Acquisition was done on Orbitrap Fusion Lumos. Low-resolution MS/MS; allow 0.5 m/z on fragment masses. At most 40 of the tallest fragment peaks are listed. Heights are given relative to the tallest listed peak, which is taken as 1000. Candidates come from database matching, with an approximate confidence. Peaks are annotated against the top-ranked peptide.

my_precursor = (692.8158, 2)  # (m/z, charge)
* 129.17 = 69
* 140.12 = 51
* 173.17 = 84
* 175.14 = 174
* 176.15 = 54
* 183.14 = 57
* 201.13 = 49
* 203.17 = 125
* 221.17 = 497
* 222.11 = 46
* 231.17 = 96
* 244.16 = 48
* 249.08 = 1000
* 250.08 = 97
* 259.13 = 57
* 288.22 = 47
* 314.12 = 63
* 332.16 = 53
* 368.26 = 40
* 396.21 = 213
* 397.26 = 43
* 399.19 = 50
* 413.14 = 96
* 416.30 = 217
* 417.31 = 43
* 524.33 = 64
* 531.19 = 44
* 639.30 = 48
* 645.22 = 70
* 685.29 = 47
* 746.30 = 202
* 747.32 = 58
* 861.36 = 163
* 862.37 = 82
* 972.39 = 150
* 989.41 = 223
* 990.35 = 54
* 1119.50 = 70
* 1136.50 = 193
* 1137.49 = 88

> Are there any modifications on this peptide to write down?
Yes, it carries cyclisation to pyroglutamate on the N-terminus.

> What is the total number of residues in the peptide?
Residues: 11.

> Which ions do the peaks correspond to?
175.14 = y_1, 221.17 = a_2, 231.17 = b_2-H2O, 249.08 = b_2, 288.22 = y_2, 314.12 = y_5-H2O^2, 368.26 = a_3, 396.21 = b_3, 397.26 = b_3 iso1, 399.19 = y_3-NH3, 416.30 = y_3, 417.31 = y_3 iso1, 524.33 = b_4, 531.19 = y_4, 639.30 = b_5, 645.22 = y_5, 746.30 = y_6, 747.32 = y_6 iso1, 861.36 = y_7, 862.37 = y_7 iso1, 972.39 = y_8-NH3, 989.41 = y_8, 990.35 = y_8 iso1, 1119.50 = y_9-NH3, 1136.50 = y_9, 1137.49 = y_9 iso1

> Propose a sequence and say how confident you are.
[Gln->pyro-Glu]-QHFQDTNDQLR
Match probability: 99%

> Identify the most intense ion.
m/z 249.08 corresponds to b_2, i.e. the first 2 residues (QH), charge 1+.

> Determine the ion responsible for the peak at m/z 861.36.
The peak at m/z 861.36 is y_7: the last 7 residues (DTNDQLR), charge 1+.

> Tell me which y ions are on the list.
y1, y2, y3, y4, y5, y6, y7, y8 and y9.